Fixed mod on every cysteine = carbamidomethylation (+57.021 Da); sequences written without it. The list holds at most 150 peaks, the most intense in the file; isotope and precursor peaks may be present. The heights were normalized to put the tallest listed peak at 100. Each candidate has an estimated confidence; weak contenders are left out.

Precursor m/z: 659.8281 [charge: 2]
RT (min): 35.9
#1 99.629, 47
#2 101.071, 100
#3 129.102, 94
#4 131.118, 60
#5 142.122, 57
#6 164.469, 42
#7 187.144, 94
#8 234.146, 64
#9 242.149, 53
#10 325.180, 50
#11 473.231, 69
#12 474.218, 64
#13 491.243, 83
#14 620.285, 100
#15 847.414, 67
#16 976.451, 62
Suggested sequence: LTQENLEQESK
Match confidence: 99%
Modified residues: none
Calculated monoisotopic mass: 1317.6412 Da
Matched intensity: 72%
Source protein: Sensor histidine protein kinase/phosphatase WalK (walK, Q8DPL8)
Position in protein: 84-94
Taxon: Streptococcus pneumoniae
Order taken from the database: L1-Q3, N5-L6, Q8-E9, S10-K11
Ions assigned: imm(Q) (101.07), y1-H2O (129.10), a2 (187.14), y2 (234.15), y4-H2O (473.23), y4-NH3 (474.22), y4 (491.24), y5 (620.29), y7 (847.41), y8 (976.45)

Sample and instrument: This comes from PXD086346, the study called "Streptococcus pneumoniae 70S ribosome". Sample origin: Streptococcus pneumoniae TIGR4. Enzyme: trypsin. Source instrument: Q Exactive HF.